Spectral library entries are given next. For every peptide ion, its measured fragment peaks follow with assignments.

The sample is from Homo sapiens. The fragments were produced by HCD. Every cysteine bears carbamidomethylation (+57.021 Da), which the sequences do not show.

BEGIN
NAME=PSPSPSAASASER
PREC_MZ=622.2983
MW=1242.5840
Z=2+
* "1146.5420","0.10" "y12"
* "1059.5027","0.45" "y11"
* "962.4473","0.19" "y10"
* "875.4227","1.00" "y9"
* "853.3427","0.22"
* "803.8173","0.10"
* "778.3715","0.24" "y8"
* "775.8152","0.08"
* "775.3159","0.07"
* "772.3220","0.07"
* "771.8199","0.06"
* "746.7950","0.08"
* "718.2918","0.09"
* "691.3394","0.09" "y7"
* "686.2855","0.20"
* "669.7655","0.07"
* "625.2572","0.07"
* "620.3080","0.18" "y6"
* "573.7767","0.16" "y12++"
* "566.2928","0.10"
* "549.2629","0.07" "y5"
* "530.2576","0.75" "y11++"
* "521.2525","0.07" "y11-H2O++"
* "481.7298","0.09" "y10++"
* "479.8627","0.05"
* "479.5277","0.17"
* "479.1945","0.22"
* "462.1909","0.06"
* "458.1965","0.07"
* "438.2139","0.73" "y9++"
* "369.1784","0.15" "b4"
* "351.1687","0.05" "b4-H2O"
* "290.1455","0.41"
* "226.1550","0.09"
* "199.0576","0.06"
* "185.0926","0.62" "b2"
* "175.1191","0.15" "y1"
* "167.0819","0.06" "b2-H2O"
* "157.0975","0.29" "a2"
* "129.1027","0.06"
END
Assignment confidence: high

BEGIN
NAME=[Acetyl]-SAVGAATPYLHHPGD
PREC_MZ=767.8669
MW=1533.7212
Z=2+
* "1483.8025","0.12"
* "1481.8101","0.29"
* "1247.6145","0.21" "b12"
* "1236.5881","0.51" "y12 iso1"
* "1235.5886","0.49" "y12"
* "1179.5629","0.16" "y11 iso1"
* "1178.5632","0.14" "y11"
* "1172.6389","0.15"
* "1107.5240","0.36" "y10"
* "1036.4813","0.42" "y9"
* "935.4379","1.00" "y8"
* "824.3732","0.13"
* "823.3725","0.10"
* "769.4939","0.22"
* "759.3652","0.69" "prec-NH3++"
* "758.8663","0.34" "prec-H2O++"
* "753.3588","0.14"
* "749.3829","0.12"
* "746.3583","0.29"
* "745.8503","0.11"
* "737.3486","0.11"
* "731.3564","0.14"
* "720.3740","0.15"
* "703.8475","0.11" "y14++ iso1"
* "703.3486","0.10" "y14++"
* "667.8270","0.21" "y13++"
* "648.3265","0.16" "int. PYLHH"
* "618.7963","0.32" "y12++ iso1"
* "618.2976","0.24" "y12++"
* "600.2996","0.35" "b7"
* "562.2345","0.12" "y5"
* "499.2510","0.58" "b6"
* "428.2153","0.71" "b5"
* "425.1767","0.11" "y4"
* "357.1776","0.59" "b4"
* "300.1553","0.41" "b3"
* "288.1194","0.35" "y3"
* "272.1603","0.31" "a3"
* "201.0870","0.15" "b2"
* "183.0764","0.19" "b2-H2O"
END
Assignment confidence: high